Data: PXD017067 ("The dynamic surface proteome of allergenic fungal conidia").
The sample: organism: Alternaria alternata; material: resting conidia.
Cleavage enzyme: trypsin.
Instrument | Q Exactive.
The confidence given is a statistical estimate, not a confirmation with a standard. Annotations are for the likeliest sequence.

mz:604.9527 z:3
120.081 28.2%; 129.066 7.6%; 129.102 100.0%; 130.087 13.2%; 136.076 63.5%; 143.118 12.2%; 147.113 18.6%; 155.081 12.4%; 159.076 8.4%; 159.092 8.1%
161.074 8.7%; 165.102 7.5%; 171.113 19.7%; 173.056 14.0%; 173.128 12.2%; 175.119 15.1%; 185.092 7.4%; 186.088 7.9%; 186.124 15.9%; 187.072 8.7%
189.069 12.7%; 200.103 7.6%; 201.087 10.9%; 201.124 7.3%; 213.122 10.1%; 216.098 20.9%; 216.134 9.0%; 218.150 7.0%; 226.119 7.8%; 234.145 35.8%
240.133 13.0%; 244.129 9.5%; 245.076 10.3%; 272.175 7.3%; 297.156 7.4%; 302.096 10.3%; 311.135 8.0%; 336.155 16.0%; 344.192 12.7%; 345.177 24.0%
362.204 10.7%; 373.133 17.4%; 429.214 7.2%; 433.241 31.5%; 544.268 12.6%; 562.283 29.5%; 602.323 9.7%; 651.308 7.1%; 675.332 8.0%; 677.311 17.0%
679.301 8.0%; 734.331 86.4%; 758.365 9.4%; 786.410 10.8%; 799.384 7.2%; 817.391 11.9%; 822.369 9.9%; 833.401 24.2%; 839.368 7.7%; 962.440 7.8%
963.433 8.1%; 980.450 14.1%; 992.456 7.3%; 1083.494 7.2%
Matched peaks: y1 +K 147.113, y2 +S 234.145, y3 +Q 362.204, y4 +A 433.241, y5 +E 562.283, y6 +D 677.311, y7 +G 734.331, y8 +V 833.401, y10 +SY 1083.494, b2 +IG 171.113, b8 817.391, b9 +Y 980.450, y1-H2O 129.102, y1-NH3 130.087, y2-H2O 216.134, y3-H2O 344.192, y3-NH3 345.177, y5-H2O 544.268, b8-H2O 799.384, b9-H2O 962.440, b9-NH3 963.433, a2 143.118, int GM-CO 161.074, int GD 173.056, int GQ 186.088, int GM 189.069, int AQ 200.103, int EA 201.087, int QS 216.098, int KD 244.129, int DE 245.076, int GDE 302.096, int GDEA 373.133, immonium Y 136.076
Candidates, best first:
1. IGMGQKDSYVGDEAQSK	0.99
Explained intensity: 70%
Cleavages seen: 11 of 16
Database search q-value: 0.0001
Cleavage: one end was not made by the enzyme